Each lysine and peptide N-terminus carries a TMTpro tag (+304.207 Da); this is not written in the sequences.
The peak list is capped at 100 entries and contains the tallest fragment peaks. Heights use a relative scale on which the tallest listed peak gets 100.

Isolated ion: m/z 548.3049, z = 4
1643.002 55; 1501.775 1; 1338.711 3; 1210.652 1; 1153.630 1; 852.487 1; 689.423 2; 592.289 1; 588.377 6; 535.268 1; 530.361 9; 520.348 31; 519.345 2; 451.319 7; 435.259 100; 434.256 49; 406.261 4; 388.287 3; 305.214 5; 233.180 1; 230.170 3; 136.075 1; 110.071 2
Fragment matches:
| m/z | ion |
|---|---|
| 451.319 | y1 |
| 588.377 | y2 |
| 689.423 | y3 |
| 852.487 | y4 |
| 535.268 | b2 |
| 592.289 | b3 |
| 1153.630 | b5 |
| 1210.652 | b6 |
| 1338.711 | b7 |
| 1501.775 | b8 |
| 110.071 | Imm-H |
| 136.075 | Imm-Y |
| 305.214 | whole tag |
Best match: DDGEKGQYTHK
Probability: 0.90
Elemental formula: C77[13C]21H155N19[15N]6O30
Mass error: +0.3 ppm
Bond coverage: 8 of 10
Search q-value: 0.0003
Residues whose order the peaks leave open: D1-D2, E4-K5

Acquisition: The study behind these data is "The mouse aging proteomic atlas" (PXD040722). Species: Mus musculus. Conditions of this sample: strain: C57BL/6J; genotype: wild type; mixed in run: ages 6, 15, 24 and 30 months. Proteolysis: trypsin. Instrument for these spectra: Orbitrap Fusion Lumos.